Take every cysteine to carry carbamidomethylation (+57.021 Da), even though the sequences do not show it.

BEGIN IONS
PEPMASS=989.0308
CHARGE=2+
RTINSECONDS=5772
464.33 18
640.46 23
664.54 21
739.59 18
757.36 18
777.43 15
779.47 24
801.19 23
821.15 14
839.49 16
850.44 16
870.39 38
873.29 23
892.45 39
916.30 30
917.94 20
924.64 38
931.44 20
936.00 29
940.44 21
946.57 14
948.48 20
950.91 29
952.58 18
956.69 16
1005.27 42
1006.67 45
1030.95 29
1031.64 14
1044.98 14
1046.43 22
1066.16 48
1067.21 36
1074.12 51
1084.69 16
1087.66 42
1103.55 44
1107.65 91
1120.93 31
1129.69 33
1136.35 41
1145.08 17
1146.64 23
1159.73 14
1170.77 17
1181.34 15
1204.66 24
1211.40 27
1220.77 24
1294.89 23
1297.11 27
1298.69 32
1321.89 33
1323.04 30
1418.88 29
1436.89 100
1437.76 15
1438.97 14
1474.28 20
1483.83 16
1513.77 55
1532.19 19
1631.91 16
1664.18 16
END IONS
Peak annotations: {"y4": 464.33, "y6": 664.54, "b7-H2O": 739.59, "b7": 757.36, "y7": 779.47, "b8": 870.39, "y8": 892.45, "y9": 1006.67, "y10": 1107.65, "y11": 1220.77, "y12": 1321.89, "y12 isotope": 1323.04, "y13-H2O": 1418.88, "y13": 1436.89, "y13 isotope": 1437.76, "b14": 1513.77, "y15": 1664.18}
Call: AIENIDTLTNLDSLFLGK
Certainty: 0.99
Mods: none; Intensity explained: 35%; Bond coverage: 10 of 17; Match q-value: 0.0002; Source protein: Protein phosphatase 1 regulatory subunit 7 (PPP1R7, A0A8V0ZUQ4); Taxon: Gallus gallus; Observed mass: 1976.047 Da; Order not fixed by the main ion series: A1-E3, N4-I5, S13-L14, F15-K18

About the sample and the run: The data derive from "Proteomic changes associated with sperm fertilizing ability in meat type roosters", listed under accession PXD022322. Species sampled: Gallus gallus. Recorded for this sample: material: spermatozoa. The proteins underwent trypsin digestion. Mass spectrometer: LTQ Orbitrap Velos. Expect fragment mass errors of up to 0.5 m/z.